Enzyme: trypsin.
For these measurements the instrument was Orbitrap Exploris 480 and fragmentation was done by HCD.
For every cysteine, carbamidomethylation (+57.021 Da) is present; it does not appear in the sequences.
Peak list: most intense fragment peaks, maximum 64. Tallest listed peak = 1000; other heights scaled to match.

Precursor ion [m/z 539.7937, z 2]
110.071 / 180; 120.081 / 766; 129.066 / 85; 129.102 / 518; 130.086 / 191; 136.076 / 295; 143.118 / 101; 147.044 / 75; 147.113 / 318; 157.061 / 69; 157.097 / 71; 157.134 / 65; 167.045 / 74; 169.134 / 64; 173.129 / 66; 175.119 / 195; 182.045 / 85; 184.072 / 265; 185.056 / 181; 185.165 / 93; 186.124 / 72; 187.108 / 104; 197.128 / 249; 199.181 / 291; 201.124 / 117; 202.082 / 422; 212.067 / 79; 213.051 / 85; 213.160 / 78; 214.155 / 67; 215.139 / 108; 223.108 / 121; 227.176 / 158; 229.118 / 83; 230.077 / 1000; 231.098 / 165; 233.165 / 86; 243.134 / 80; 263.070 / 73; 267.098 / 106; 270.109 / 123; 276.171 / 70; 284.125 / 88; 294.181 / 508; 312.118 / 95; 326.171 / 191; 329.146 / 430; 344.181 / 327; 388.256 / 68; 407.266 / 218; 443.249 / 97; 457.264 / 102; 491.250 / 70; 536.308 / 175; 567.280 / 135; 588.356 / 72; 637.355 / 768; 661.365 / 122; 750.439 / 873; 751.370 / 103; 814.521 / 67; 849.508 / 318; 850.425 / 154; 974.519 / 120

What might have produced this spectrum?
NDVITELFK
P(correct): 0.99
Also possible: none found

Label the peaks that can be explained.
m/z 120.081: imm. F
m/z 129.102: y1-H2O
m/z 130.086: y1-NH3
m/z 147.113: y1
m/z 185.165: int VI-CO
m/z 197.128: int IT-H2O
m/z 202.082: a2
m/z 212.067: b2-H2O
m/z 213.051: b2-NH3
m/z 213.160: int VI
m/z 215.139: int IT
m/z 230.077: b2
m/z 231.098: int TE
m/z 243.134: int EL
m/z 276.171: y2-H2O
m/z 294.181: y2
m/z 312.118: b3-NH3
m/z 326.171: int ITE-H2O
m/z 329.146: b3
m/z 344.181: int ITE
m/z 407.266: y3
m/z 443.249: int VITE
m/z 457.264: int ITEL
m/z 491.250: int TELF
m/z 536.308: y4
m/z 637.355: y5
m/z 750.439: y6
m/z 849.508: y7

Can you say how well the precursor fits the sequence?
With a calculated m/z of 539.7926, the error comes to +2.1 ppm.